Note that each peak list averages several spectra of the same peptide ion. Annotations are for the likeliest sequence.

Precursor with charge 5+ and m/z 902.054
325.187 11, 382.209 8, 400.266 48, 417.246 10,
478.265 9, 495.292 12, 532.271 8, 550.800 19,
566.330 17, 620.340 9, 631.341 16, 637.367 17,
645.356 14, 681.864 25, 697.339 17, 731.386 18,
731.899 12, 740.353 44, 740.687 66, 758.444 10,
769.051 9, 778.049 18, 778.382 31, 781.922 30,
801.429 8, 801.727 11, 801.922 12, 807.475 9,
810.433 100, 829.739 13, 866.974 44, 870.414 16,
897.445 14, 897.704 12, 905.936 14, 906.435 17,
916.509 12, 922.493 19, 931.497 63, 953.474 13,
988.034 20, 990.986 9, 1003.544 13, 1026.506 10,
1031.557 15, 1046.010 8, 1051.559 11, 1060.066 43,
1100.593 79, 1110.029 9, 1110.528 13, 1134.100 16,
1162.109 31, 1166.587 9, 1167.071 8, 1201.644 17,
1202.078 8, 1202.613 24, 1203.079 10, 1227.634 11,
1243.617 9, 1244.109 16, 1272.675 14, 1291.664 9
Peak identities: 400.266 (y3), 478.265 (b5-H2O), 620.340 (b7-H2O), 631.341 (y11 2+), 681.864 (y12 2+), 781.922 (y14 2+), 801.429 (y15-H2O 2+), 801.922 (y15-NH3 2+), 810.433 (y15 2+), 866.974 (y16 2+), 906.435 (b18 2+), 922.493 (y17-H2O 2+), 931.497 (y17 2+), 988.034 (y18 2+), 1031.557 (y19 2+), 1060.066 (y20 2+), 1162.109 (y22 2+), 1227.634 (y23 2+), 1291.664 (y25 2+)
Matches:
1. N[Deamidated]PLGLAAGLDKDGEC[Carbamidomethyl]IDALGAMGFGSIEIGTVTPRPQPGNDKPR - fairly high
Modified residues: deamidation on N1 and carbamidomethylation on C15 | Species: Escherichia coli

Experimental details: The biological source of the sample is Escherichia coli. The technique used to fragment the peptides was HCD.